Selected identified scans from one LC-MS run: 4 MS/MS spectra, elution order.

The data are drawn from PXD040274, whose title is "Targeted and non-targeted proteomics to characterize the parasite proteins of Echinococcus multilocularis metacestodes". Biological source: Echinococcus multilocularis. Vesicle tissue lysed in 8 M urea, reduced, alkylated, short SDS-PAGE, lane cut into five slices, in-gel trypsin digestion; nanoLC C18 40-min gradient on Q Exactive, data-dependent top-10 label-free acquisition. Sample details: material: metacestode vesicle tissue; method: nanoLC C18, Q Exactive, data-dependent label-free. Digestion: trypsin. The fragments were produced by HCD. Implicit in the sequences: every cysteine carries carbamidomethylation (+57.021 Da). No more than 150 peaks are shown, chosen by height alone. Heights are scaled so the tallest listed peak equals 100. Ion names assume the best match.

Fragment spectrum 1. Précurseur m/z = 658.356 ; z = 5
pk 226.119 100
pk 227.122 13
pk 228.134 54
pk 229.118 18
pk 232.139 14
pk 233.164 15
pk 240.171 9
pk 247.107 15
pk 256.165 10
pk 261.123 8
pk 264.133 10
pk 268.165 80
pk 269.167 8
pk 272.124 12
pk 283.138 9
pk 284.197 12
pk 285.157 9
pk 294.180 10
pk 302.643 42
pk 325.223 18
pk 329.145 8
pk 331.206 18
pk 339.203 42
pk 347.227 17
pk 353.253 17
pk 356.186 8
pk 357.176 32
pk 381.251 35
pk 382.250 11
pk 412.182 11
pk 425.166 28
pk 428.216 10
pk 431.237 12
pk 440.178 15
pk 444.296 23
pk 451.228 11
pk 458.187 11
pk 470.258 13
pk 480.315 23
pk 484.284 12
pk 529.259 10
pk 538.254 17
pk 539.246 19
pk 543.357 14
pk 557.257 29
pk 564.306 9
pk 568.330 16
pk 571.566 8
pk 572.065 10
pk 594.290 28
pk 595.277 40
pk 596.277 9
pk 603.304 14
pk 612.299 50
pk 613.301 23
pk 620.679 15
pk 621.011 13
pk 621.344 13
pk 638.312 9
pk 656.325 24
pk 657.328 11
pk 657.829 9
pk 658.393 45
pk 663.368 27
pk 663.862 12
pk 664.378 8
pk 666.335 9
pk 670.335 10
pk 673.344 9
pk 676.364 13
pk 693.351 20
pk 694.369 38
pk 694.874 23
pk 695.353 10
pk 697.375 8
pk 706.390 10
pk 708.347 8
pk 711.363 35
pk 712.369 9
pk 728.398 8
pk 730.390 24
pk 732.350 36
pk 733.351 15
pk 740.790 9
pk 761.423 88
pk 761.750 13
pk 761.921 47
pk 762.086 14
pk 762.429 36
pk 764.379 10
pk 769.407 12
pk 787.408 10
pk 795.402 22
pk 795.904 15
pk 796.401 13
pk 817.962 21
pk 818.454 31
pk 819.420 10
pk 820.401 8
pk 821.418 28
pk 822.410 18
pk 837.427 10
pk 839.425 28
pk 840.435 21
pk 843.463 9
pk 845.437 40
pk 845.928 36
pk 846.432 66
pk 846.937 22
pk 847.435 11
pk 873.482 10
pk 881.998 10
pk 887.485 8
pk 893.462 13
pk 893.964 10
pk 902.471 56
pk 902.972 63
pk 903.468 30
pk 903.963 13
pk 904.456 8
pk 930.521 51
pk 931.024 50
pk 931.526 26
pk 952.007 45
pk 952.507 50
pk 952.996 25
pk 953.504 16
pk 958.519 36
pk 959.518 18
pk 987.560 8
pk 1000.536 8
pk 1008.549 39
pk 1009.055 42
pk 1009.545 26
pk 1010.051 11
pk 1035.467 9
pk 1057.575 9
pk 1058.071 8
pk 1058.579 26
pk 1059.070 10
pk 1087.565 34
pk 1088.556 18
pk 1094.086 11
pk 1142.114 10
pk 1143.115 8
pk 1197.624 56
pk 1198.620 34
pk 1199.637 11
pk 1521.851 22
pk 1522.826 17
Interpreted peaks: b2 226.119 | b2 M+1 227.122 | internal-PAV 268.165 | internal-PAV M+1 269.167 | internal-AVL 284.197 | a3 285.157 | y6-NH3²⁺ 339.203 | y3 347.227 | internal-PAVL 381.251 | b4-NH3 425.166 | internal-PAVLV 480.315 | y4 484.284 | b5-NH3 538.254 | y10²⁺ 568.330 | b6-H2O 594.290 | b6-NH3 595.277 | b6-NH3 M+1 596.277 | b6 612.299 | b6 M+1 613.301 | b7-H2O 693.351 | y12²⁺ 694.369 | y12²⁺ M+1 694.874 | b7 711.363 | b7 M+1 712.369 | y14²⁺ 795.402 | y14²⁺ M+1 795.904 | y14²⁺ M+2 796.401 | b8-H2O 821.418 | b8-NH3 822.410 | y15-NH3²⁺ 837.427 | b8 839.425 | b8 M+1 840.435 | y15²⁺ 845.928 | y15²⁺ M+1 846.432 | y15²⁺ M+2 846.937 | y15²⁺ M+3 847.435 | y16-H2O²⁺ 893.462 | y16-H2O²⁺ M+1 893.964 | y16²⁺ 902.471 | y16²⁺ M+1 902.972 | y16²⁺ M+2 903.468 | y16²⁺ M+3 903.963 | y17²⁺ 952.007 | y17²⁺ M+1 952.507 | y18²⁺ 1008.549 | y18²⁺ M+1 1009.055 | y21²⁺ 1142.114
Assignment: QPSELGVQYPAVLVLTSDHDDRVAPLHSLK via the M+3 peak (90%)
Molecular formula: C146H234N40O46; Intensity explained: 42%; Bond coverage: 14 of 29; Protein: Prolyl endopeptidase (A0A068YA74); Position in protein: 621-650

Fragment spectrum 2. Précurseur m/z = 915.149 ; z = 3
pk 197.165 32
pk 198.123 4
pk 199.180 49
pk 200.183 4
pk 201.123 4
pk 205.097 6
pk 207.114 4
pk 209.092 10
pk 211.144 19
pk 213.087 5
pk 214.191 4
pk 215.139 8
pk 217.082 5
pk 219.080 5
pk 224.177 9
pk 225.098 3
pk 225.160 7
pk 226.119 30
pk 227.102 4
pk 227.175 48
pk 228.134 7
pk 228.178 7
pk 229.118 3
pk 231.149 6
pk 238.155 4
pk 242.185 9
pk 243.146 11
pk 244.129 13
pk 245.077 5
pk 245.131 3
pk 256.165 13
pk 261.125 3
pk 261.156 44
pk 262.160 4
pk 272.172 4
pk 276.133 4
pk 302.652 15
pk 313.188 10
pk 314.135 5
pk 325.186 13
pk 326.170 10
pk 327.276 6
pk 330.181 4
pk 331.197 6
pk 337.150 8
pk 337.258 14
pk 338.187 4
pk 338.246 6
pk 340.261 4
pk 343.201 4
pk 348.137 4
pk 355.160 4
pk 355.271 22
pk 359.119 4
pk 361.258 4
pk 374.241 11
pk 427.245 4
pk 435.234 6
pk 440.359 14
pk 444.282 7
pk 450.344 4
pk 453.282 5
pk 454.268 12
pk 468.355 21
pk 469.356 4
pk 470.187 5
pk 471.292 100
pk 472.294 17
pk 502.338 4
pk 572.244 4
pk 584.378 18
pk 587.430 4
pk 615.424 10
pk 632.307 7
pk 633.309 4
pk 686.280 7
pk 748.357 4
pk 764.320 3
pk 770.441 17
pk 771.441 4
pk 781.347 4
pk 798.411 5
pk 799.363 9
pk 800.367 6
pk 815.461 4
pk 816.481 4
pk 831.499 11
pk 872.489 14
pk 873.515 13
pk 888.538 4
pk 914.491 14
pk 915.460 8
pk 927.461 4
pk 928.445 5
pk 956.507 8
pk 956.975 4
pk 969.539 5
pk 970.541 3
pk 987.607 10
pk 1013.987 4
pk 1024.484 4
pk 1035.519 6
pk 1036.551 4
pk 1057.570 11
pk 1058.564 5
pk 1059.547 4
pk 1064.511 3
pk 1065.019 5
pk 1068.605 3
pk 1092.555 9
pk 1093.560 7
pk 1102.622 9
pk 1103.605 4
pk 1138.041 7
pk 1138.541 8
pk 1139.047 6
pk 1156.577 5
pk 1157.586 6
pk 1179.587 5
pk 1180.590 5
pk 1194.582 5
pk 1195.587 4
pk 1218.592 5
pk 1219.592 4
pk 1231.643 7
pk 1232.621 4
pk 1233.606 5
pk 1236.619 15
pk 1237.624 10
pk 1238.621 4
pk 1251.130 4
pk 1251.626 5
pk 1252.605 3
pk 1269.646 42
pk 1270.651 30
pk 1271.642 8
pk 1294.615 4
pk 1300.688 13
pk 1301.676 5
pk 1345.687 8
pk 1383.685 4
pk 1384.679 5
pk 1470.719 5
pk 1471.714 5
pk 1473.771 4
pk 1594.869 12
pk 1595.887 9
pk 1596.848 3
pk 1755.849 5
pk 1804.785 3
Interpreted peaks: internal-LL-CO 199.180 | internal-LL-CO M+1 200.183 | internal-LP 211.144 | internal-PD 213.087 | a2 214.191 | internal-TD 217.082 | b2-H2O 224.177 | b2-NH3 225.160 | internal-LL 227.175 | internal-LN 228.134 | internal-LL M+1 228.178 | b2 242.185 | y2-H2O 243.146 | y2-NH3 244.129 | internal-DE 245.077 | y2-NH3 M+1 245.131 | y2 261.156 | y2 M+1 262.160 | internal-PDT 314.135 | internal-PLN 325.186 | a3 327.276 | b3-H2O 337.258 | b3-NH3 338.246 | internal-LLI 340.261 | b3 355.271 | internal-DEN 359.119 | y3 374.241 | a4 440.359 | b4-H2O 450.344 | y4-H2O 453.282 | y4-NH3 454.268 | b4 468.355 | b4 M+1 469.356 | y4 471.292 | y4 M+1 472.294 | y5 584.378 | a5 587.430 | b5 615.424 | internal-PDTWGE 686.280 | y7 770.441 | y7 M+1 771.441 | b7 831.499 | y8 956.507 | b9 987.607 | y18²⁺ 1013.987 | y9 1057.570 | y19²⁺ 1064.511 | y19²⁺ M+1 1065.019 | b10 1102.622 | y20²⁺ 1138.041 | y20²⁺ M+1 1138.541 | y20²⁺ M+2 1139.047 | y21²⁺ 1194.582 | b11 1231.643 | b22-H2O²⁺ 1232.621 | y22²⁺ 1251.130 | y22²⁺ M+1 1251.626 | y11-NH3 1252.605 | y11 1269.646 | y11 M+1 1270.651 | b12 1345.687 | b13 1473.771 | y15 1755.849
Assignment: KLLIFTDGVDENKPDTWGELPLNK via the M+1 peak (99%)
Molecular formula: C125H196N30O39; Intensity explained: 58%; Bond coverage: 18 of 23; Protein: Rab GDP dissociation inhibitor (EmuJ_000767200, A0A068YD19); Position in protein: 146-169

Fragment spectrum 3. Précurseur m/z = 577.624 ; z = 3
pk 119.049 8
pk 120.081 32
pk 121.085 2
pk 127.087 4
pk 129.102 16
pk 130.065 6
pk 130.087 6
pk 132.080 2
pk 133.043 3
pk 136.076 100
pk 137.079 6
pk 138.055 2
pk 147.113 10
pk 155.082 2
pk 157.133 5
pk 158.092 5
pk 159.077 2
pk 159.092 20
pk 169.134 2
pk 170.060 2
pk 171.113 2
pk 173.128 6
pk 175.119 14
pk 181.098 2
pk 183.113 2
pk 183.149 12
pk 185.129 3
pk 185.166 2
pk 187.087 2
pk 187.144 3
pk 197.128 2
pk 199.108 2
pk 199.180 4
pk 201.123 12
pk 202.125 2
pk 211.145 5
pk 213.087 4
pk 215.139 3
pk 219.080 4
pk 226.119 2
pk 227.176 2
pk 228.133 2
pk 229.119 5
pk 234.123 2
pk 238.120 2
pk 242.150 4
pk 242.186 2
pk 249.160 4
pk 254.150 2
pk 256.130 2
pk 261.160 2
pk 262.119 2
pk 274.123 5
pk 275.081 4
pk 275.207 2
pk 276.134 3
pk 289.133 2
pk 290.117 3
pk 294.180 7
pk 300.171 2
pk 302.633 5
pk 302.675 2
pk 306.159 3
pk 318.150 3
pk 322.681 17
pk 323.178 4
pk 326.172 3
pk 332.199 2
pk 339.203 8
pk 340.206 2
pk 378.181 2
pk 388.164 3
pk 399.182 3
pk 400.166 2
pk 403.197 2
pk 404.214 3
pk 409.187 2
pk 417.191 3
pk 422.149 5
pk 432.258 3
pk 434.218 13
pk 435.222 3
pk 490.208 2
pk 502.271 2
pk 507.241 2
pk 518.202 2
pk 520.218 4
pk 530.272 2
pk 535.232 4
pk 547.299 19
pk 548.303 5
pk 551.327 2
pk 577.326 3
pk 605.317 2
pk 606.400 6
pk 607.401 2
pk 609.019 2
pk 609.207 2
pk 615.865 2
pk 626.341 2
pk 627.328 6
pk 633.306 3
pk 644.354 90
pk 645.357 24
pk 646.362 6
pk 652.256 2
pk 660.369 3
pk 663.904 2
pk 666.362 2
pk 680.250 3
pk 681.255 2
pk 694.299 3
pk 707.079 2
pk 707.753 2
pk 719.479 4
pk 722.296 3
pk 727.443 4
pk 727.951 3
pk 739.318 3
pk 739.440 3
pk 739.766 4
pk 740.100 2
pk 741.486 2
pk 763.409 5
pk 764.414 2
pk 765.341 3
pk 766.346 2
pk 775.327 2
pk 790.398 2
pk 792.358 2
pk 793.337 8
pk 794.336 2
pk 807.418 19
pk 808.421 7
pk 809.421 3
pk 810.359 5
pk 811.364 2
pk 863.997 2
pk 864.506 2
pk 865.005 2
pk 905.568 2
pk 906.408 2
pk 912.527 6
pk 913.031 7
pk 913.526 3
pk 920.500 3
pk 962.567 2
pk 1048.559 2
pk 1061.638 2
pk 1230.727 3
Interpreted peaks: imm(F) 120.081 | imm(F) M+1 121.085 | imm(C(cam)) 133.043 | imm(Y) 136.076 | imm(Y) M+1 137.079 | internal-AL-CO 157.133 | y1-NH3 158.092 | y1 175.119 | internal-PL-CO 183.149 | internal-AL 185.129 | internal-PL 211.145 | internal-NF-CO 234.123 | internal-LQ 242.150 | internal-NF 262.119 | b2 274.123 | internal-CN 275.081 | internal-FGA 276.134 | y2-NH3 289.133 | y2 306.159 | y5²⁺ 322.681 | internal-PLQ 339.203 | internal-PLQ M+1 340.206 | b3 388.164 | y6²⁺ 404.214 | internal-NFF 409.187 | y3-NH3 417.191 | internal-CNF 422.149 | y3 434.218 | y3 M+1 435.222 | a4 507.241 | b4-NH3 518.202 | y4-NH3 530.272 | b4 535.232 | y4 547.299 | y4 M+1 548.303 | y5-NH3 627.328 | y5 644.354 | y5 M+1 645.357 | y5 M+2 646.362 | b6-NH3 722.296 | b6 739.318 | y6-NH3 790.398 | b7-NH3 793.337 | b7-NH3 M+1 794.336 | y6 807.418 | y6 M+1 808.421 | y6 M+2 809.421 | b7 810.359 | b7 M+1 811.364 | b8-NH3 906.408 | y7 920.500 | y9 1048.559
Assignment: LCNFFGALYPLQMR via the M+1 peak (99%)
Molecular formula: C80H120N20O19S2; Intensity explained: 61%; Bond coverage: 12 of 13; Protein: Sorting nexin 6 (EmuJ_000380100, A0A068Y2L7); Position in protein: 290-303

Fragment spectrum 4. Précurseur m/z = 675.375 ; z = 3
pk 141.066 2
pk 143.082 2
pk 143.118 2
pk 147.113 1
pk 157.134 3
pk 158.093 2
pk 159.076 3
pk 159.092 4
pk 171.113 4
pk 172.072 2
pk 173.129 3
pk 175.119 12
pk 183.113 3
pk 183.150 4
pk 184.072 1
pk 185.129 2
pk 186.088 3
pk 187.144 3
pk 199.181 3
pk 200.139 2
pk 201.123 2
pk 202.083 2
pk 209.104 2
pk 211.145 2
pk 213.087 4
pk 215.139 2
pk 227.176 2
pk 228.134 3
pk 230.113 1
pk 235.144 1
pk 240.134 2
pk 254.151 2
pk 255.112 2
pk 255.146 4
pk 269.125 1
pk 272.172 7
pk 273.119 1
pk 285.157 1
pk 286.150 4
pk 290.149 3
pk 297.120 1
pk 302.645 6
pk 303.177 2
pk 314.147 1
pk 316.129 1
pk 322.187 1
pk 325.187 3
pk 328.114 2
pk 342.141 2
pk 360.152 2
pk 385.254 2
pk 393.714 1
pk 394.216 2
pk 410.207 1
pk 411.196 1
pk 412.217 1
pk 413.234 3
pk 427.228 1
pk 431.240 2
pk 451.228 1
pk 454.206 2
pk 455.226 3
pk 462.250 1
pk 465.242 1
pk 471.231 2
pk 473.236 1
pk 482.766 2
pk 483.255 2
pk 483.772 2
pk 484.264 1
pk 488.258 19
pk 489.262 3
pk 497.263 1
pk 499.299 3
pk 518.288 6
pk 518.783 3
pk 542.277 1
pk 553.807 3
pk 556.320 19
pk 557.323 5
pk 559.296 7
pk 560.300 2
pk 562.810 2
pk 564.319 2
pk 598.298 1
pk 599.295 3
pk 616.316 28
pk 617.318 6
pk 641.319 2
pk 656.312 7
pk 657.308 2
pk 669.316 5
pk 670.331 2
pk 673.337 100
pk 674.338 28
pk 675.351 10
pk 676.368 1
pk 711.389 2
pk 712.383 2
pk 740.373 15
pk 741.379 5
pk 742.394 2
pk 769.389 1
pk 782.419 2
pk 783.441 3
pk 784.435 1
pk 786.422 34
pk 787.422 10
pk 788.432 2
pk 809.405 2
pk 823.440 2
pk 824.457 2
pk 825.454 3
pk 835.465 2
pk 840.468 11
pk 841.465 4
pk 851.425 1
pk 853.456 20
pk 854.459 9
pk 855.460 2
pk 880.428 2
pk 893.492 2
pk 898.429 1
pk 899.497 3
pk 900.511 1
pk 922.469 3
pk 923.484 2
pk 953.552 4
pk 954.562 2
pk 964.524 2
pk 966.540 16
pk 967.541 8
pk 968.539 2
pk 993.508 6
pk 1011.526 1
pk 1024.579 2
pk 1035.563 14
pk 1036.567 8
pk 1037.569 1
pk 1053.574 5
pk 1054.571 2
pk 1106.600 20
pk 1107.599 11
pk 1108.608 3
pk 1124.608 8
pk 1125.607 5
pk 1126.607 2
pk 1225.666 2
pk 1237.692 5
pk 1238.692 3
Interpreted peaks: internal-SA-H2O 141.066 | b2 143.082 | internal-LG-CO 143.118 | internal-AL-CO 157.134 | y1-NH3 158.093 | internal-SA 159.076 | internal-LG 171.113 | internal-LS-CO 173.129 | y1 175.119 | internal-LS-H2O 183.113 | internal-AL 185.129 | internal-GQ 186.088 | internal-LL-CO 199.181 | internal-LS 201.123 | internal-HA 209.104 | internal-LL 227.176 | internal-LGG 228.134 | y2-NH3 286.150 | b3 290.149 | y2 303.177 | internal-GQQ 314.147 | internal-HAL 322.187 | y8²⁺ 393.714 | y8²⁺ M+1 394.216 | b8²⁺ 427.228 | y3 431.240 | internal-LEHA 451.228 | y4-NH3 471.231 | y4 488.258 | y4 M+1 489.262 | b10-H2O²⁺ 518.288 | b11-H2O²⁺ 553.807 | y5 559.296 | y5 M+1 560.300 | b11²⁺ 562.810 | y6-NH3 599.295 | y6 616.316 | y6 M+1 617.318 | y7-NH3 656.312 | y7 673.337 | y7 M+1 674.338 | a7 712.383 | b7 740.373 | b7 M+1 741.379 | y8-NH3 769.389 | y8 786.422 | y8 M+1 787.422 | y8 M+2 788.432 | b8 853.456 | b8 M+1 854.459 | b8 M+2 855.460 | y9 899.497 | b9 966.540 | b9 M+1 967.541 | b9 M+2 968.539 | b10-H2O 1035.563 | b10-H2O M+1 1036.567 | b10-H2O M+2 1037.569 | b10 1053.574 | b10 M+1 1054.571 | b11-H2O 1106.600 | b11-H2O M+1 1107.599 | b11-H2O M+2 1108.608 | b11 1124.608 | b11 M+1 1125.607 | b11 M+2 1126.607 | b12 1237.692 | b12 M+1 1238.692
Assignment: AAFLEHALLSAILGGAGQQR via the M+1 peak (99%)
Molecular formula: C90H147N27O26; Intensity explained: 70%; Bond coverage: 15 of 19; Protein: COP9 signalosome complex subunit 4 (EmuJ_000688950, A0A068Y3M9); Position in protein: 227-246